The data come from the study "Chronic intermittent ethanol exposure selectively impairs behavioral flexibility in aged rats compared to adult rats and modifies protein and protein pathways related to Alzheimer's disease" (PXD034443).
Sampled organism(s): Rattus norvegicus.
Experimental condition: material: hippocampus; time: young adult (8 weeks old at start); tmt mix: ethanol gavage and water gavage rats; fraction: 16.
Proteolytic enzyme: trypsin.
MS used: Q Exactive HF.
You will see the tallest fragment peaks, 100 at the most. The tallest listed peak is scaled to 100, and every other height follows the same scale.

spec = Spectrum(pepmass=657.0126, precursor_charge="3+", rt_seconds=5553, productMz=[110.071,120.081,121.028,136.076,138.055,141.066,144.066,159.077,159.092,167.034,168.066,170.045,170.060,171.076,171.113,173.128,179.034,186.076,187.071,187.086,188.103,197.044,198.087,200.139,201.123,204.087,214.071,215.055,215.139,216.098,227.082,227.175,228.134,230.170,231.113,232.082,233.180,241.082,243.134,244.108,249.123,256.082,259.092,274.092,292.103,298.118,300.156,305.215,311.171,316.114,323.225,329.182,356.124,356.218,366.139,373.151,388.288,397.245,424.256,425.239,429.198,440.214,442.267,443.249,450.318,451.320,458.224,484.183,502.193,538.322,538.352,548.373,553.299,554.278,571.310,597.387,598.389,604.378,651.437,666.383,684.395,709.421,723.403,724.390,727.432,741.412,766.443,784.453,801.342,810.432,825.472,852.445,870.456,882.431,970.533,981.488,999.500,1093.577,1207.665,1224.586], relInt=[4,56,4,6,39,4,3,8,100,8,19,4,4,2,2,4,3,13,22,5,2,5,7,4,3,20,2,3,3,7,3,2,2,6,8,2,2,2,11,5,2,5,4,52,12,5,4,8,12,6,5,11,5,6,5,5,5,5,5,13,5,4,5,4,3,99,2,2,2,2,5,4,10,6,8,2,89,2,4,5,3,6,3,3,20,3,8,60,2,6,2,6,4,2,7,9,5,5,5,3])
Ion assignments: y1 +K(+304.21) = 451.320, y2 +F = 598.389, y3 +E = 727.432, y4 +G = 784.453, y5 +W = 970.533, b2 +QS = 216.098, b3 +I = 329.182, b4 +L = 442.267, b5 +E = 571.310, b6 +L = 684.395, b7 +G = 741.412, b8 +E = 870.456, b9 +E = 999.500, y3-H2O = 709.421, y4-H2O = 766.443, b2-H2O = 198.087, b3-H2O = 311.171, b4-H2O = 424.256, b4-NH3 = 425.239, b5-H2O = 553.299, b5-NH3 = 554.278, b6-H2O = 666.383, b7-H2O = 723.403, b7-NH3 = 724.390, b8-H2O = 852.445, b9-H2O = 981.488, b11-H2O = 1224.586, a2 = 188.103, int(GE-CO) = 159.077, int(LG) = 171.113, int(SI-CO) = 173.128, int(GE) = 187.071, int(SI) = 201.123, int(LE-CO) = 215.139, int(IL) = 227.175, int(EE-H2O) = 241.082, int(LE) = 243.134, int(WG) = 244.108, int(EE) = 259.092, int(ELG) = 300.156, int(GEE) = 316.114, int(ILE) = 356.218, int(EWG) = 373.151, int(ELGE) = 429.198, int(SILE) = 443.249, int(GEEW) = 502.193, F immonium = 120.081, W immonium = 159.092, tag ion = 305.215
ID: QSILELGEEWGEFK(+304.21) (secure, 99%)
Theoretical neutral mass: 1968.0165 Da; Explained intensity: 67%; Precursor neutral mass: 1968.016 Da